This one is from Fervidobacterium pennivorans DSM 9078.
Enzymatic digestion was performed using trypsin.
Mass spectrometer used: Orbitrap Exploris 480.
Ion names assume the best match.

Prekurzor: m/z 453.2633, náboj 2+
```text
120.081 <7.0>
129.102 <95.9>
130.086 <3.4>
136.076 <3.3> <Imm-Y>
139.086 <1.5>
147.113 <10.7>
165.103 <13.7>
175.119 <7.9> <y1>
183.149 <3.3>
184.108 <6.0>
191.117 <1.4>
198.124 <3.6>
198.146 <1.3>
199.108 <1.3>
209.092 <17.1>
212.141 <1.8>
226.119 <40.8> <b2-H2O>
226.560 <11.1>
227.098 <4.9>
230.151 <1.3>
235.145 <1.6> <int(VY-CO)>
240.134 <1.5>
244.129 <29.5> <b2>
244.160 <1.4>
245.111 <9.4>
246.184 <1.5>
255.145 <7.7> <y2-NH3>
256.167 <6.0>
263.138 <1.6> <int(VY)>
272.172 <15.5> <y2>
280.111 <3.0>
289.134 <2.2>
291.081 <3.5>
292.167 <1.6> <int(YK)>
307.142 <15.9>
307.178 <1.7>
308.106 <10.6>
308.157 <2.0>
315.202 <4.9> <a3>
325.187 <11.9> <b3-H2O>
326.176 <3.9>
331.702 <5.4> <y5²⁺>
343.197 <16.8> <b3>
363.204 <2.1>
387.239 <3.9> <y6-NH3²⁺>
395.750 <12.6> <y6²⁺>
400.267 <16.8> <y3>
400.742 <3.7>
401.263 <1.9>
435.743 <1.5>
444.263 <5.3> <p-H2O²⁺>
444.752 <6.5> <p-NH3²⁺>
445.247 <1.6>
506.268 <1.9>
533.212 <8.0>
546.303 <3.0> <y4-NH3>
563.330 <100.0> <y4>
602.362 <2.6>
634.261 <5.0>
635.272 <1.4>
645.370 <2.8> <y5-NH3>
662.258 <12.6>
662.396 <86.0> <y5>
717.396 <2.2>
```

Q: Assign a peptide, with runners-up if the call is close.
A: DKVYKPR
Confidence: high